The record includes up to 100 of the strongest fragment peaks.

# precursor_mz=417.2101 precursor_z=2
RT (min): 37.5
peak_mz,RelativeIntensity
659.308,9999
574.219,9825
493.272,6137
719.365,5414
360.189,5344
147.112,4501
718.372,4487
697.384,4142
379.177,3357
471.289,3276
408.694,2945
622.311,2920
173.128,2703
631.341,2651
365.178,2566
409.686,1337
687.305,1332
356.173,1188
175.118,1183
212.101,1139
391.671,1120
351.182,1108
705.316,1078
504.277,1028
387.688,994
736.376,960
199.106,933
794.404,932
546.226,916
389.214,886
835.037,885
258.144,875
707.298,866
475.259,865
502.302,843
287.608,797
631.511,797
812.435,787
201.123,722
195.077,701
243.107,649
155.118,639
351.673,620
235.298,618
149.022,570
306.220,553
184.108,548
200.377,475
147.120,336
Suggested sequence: NPEPNIK and a sodium ion in place of a proton (+21.982 Da), position not fixed by the fragments, probability 90%
Protein's organism: Rattus norvegicus
Observed mass: 832.406 Da
Ion assignments:
y1 147.112
a2 184.108
b2-NH3 195.077
b2 212.101
y6-H2O++ 351.182
y6-NH3++ 351.673
y6++ 360.189
p-NH3++ 408.694
y4 471.289
a5 546.226
b5 574.219
y5 622.311
a6 659.308
b6 687.305
y6 719.365

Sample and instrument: organism=Rattus norvegicus. The study asks how the activated GLP-1 receptor in pancreatic beta cells links to mitochondrial remodelling. Anti-FLAG co-immunoprecipitates from rat INS-1 832/3 cells stably expressing SNAP/FLAG-tagged human GLP-1R were analysed by label-free LC-MS/MS to define receptor interactors under vehicle versus brief agonist stimulation. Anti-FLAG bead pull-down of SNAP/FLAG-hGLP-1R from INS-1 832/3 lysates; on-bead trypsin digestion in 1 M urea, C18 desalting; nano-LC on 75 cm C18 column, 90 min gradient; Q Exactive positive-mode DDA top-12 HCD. Sample conditions: material: beta cell line (insulinoma cells); extract: anti-FLAG co-immunoprecipitate, on-bead tryptic digest. Peptides were generated by digestion with trypsin. Fragmentation by HCD; spectra measured on Q Exactive.